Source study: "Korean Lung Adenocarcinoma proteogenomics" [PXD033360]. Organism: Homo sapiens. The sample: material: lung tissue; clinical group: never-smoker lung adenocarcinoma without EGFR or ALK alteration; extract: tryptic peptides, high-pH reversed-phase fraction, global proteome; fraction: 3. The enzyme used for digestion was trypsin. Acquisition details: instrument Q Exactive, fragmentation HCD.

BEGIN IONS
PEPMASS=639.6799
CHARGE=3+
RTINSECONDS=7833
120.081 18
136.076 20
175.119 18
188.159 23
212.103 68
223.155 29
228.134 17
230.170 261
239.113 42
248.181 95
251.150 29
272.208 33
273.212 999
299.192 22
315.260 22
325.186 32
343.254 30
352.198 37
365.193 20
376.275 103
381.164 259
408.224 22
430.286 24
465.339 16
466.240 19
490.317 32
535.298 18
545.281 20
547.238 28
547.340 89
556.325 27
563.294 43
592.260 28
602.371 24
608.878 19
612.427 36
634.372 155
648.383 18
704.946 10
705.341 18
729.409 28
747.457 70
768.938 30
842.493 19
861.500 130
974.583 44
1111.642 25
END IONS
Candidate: [+229.1629]-C[+47.9847]PNLTHLNLSGNK[+229.1629] (0.90)
Modified residues: a TMT 6/10/11-plex tag on the N-terminus, trioxidation on C1 and a TMT 6/10/11-plex tag on K13; Theoretical neutral mass: 1916.0191 Da; Explained intensity: 45%; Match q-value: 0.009; From protein: Acidic leucine-rich nuclear phosphoprotein 32 family member A (ANP32A, P39687); Location: 87-99; Measured neutral mass: 1916.018 Da; Stretches of unproven order: P2-N3
What each peak is:
230.17 cleaved tag
325.19 internal PNL
352.20 internal LTH
365.19 internal HLN
376.28 y1
381.16 b1
466.24 internal NLTH
490.32 y2
547.34 y3
556.33 y8^2+
563.29 internal PNLTH
592.26 b3
634.37 y4
705.34 b4
747.46 y5
768.94 y12^2+
861.50 y6
974.58 y7
1111.64 y8